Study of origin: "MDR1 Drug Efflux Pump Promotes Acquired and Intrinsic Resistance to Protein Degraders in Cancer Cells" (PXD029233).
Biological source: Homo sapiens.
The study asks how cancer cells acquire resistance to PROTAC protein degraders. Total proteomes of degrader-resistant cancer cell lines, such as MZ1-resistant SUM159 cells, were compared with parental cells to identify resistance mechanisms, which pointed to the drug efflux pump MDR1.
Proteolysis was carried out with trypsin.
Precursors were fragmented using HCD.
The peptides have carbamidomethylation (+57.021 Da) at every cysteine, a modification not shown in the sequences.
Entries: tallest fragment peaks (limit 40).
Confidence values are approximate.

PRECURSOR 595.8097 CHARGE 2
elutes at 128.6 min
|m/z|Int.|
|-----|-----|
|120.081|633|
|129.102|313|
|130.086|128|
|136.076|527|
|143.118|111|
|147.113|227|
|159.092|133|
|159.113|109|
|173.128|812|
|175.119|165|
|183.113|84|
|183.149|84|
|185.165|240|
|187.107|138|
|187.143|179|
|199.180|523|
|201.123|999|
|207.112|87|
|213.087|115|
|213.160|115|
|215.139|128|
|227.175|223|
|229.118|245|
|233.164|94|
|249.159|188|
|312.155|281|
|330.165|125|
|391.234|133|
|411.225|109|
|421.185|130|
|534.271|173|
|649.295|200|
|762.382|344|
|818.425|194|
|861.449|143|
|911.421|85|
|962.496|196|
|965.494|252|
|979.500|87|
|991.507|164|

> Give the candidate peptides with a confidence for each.
DITVLDLGCGK
Estimated probability: 99%

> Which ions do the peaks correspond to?
147.113 [y1], 421.185 [y4], 534.271 [y5], 649.295 [y6], 762.382 [y7], 861.449 [y8], 962.496 [y9], 229.118 [b2], 330.165 [b3], 129.102 [y1-H2O], 130.086 [y1-NH3], 187.107 [y2-NH3], 312.155 [b3-H2O], 411.225 [b4-H2O], 201.123 [a2]

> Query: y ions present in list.
y1, y4, y5, y6, y7, y8 and y9.

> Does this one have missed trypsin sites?
Zero.

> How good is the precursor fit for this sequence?
Against the calculated m/z of 595.8079, the error is +3.0 ppm.

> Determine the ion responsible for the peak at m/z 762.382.
The ion observed at m/z 762.382 is y7. It represents the last 7 residues (LDLGCGK), charge 1+.